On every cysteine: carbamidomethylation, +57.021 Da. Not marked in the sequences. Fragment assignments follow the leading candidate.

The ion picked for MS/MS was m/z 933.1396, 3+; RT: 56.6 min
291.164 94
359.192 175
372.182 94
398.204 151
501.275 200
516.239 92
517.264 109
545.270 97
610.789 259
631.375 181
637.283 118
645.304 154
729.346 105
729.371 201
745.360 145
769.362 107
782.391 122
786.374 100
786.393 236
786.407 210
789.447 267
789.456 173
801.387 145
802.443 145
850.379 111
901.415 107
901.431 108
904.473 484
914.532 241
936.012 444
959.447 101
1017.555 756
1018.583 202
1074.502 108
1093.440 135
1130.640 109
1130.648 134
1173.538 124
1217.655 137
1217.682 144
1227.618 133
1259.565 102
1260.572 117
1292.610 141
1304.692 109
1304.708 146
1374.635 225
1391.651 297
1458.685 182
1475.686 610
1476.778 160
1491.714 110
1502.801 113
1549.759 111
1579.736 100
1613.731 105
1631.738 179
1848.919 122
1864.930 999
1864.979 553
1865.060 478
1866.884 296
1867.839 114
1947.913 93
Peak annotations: y3 +SGK (291.164), y6 +NLL (631.375), y8 +GT (789.447), y9 +D (904.473), y10 +I (1017.555), y11 +I (1130.640), y12 +S (1217.682), y13 +S (1304.708), b4 (359.192), b6 +GT (517.264), b5-H2O (398.204), b15-H2O (1374.635), b16-H2O (1475.686)
Putative peptide: ATVSGTADSSTIEATTSSIIDGTNLLSGK
Confidence: strong
Precursor error: +3.3 ppm | Explained intensity: 27% | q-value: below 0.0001 | From protein: Putative auto-transporter adhesin head GIN domain-containing protein (D1632_05585, A0A3M7LCZ9) | Position in protein: 213-241 | Species: Chryseobacterium nematophagum | Observed mass: 2796.397 Da | Residues the ladder does not order: A1-S4, G5-T6, A7-T16, G22-T23, N24-L26, S27-K29

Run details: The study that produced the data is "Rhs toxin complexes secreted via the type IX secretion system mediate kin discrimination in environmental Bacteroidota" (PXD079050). The analysed material came from Chryseobacterium nematophagum. Sample details: material: culture supernatant (secreted proteins); genotype: wild type; time: overnight culture; extract: TCA precipitation. Protein digestion was performed with trypsin. The peptides were measured on timsTOF HT.